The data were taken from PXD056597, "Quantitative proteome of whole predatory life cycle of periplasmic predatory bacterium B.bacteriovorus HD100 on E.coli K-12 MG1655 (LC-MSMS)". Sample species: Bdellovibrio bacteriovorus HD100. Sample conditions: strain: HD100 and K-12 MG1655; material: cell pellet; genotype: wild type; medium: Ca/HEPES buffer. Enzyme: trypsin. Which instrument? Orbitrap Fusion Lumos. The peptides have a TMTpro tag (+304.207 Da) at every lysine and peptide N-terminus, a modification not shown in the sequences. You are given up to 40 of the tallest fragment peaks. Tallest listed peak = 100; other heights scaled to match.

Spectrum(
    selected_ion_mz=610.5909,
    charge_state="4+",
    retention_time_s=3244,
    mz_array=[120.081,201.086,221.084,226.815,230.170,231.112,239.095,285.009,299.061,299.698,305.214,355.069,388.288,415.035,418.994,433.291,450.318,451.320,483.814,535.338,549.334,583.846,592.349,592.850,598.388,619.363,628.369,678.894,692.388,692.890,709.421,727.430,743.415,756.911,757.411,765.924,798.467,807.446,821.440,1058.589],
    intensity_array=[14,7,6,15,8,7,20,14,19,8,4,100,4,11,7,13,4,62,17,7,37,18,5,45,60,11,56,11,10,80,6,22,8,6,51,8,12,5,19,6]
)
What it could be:
1) KQTMSAEEQAEFK (very high)
Modifications: only the fixed ones; Calculated monoisotopic mass: 2438.3297 Da; Bonds covered: 11 of 12; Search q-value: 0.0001; Organism: Bdellovibrio bacteriovorus
Fragment ions: y(1) = 451.320 | y(2) = 598.388 | y(2)(2+) = 299.698 | y(3) = 727.430 | y(4) = 798.467 | b(2)(2+) = 433.291 | b(3)(2+) = 483.814 | b(4)(2+) = 549.334 | b(5)(2+) = 592.850 | b(6)(2+) = 628.369 | b(7)(2+) = 692.890 | b(8)(2+) = 757.411 | b(9)(2+) = 821.440 | y(3)-H2O = 709.421 | b(5)-H2O(2+) = 583.846 | b(6)-H2O(2+) = 619.363 | AE internal = 201.086 | Imm-F = 120.081 | tag ion = 305.214